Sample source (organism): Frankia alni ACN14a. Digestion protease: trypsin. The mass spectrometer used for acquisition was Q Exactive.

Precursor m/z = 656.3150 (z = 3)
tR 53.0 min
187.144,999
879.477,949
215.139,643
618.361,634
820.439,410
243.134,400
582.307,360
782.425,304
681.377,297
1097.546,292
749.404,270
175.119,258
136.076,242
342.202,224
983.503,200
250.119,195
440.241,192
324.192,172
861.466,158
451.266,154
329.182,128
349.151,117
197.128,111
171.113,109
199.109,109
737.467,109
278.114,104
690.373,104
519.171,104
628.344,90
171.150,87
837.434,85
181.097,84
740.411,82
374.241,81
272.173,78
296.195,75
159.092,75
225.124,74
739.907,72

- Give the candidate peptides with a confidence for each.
  - ELVVSSDNDEPTVMYLR (90%)

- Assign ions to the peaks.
  Imm-Y 136.076
int. PT-CO 171.113
y1 175.119
int. PT-H2O 181.097
int. PT 199.109
a2 215.139
b2-H2O 225.124
b2 243.134
b3-H2O 324.192
b3 342.202
y7^2 440.241
y3 451.266
y4 582.307
y5 681.377
y6 782.425
y7-H2O 861.466
y7 879.477

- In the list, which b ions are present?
  b2 and b3.

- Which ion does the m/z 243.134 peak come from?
  m/z 243.134 corresponds to b2, i.e. the first 2 residues (EL), charge 1+.